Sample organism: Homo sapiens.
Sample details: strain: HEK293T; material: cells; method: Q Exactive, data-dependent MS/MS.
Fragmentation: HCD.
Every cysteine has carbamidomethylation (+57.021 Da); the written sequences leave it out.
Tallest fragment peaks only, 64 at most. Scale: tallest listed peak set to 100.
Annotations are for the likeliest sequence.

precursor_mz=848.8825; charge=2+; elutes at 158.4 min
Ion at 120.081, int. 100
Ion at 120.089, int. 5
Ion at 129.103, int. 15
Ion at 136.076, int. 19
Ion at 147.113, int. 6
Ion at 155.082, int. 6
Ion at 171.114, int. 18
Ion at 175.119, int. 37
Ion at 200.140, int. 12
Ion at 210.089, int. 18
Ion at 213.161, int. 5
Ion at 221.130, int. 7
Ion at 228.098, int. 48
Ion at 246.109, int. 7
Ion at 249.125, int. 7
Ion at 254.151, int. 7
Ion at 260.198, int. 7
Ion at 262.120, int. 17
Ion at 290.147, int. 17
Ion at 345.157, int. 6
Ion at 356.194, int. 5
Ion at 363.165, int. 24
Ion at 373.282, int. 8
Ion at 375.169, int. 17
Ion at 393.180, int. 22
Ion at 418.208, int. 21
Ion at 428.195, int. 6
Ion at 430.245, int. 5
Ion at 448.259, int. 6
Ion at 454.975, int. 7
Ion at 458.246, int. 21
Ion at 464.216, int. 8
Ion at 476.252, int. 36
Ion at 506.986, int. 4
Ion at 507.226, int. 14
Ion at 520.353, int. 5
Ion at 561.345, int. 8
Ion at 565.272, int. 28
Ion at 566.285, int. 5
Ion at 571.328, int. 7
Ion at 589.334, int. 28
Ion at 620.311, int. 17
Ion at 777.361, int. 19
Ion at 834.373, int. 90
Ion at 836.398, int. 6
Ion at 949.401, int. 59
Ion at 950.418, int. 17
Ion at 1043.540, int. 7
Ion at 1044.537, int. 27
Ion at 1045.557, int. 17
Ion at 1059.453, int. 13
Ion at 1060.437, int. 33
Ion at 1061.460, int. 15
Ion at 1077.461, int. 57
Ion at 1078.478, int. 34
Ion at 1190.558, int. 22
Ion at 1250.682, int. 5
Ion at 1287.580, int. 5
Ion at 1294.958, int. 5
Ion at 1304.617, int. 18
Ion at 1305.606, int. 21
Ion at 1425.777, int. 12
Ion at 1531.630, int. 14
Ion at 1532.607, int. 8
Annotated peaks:
ion	m/z
immonium F	120.081
GP internal	155.082
y1	175.119
TF-CO internal	221.130
b2-H2O	228.098
b2	246.109
TF internal	249.125
FN internal	262.120
y2	290.147
TFN-H2O internal	345.157
NIQ internal	356.194
TFN internal	363.165
b3-H2O	375.169
b3	393.180
y3	418.208
TFNI internal	476.252
b4	507.226
y4	565.272
b5	620.311
y6	777.361
y7	834.373
y8	949.401
y9-H2O	1059.453
y9-NH3	1060.437
y9	1077.461
y10	1190.558
y11-NH3	1287.580
Candidates, best first:
  (+43.01)-TTFNIQDGPDFQDR, firm, 99%
Mods: carbamylation on the N-terminus
Precursor error: +0.9 ppm
Backbone bonds with an ion: 11 of 13
Source protein: Thioredoxin, mitochondrial (TXN2, Q99757)
Observed mass: 1695.750 Da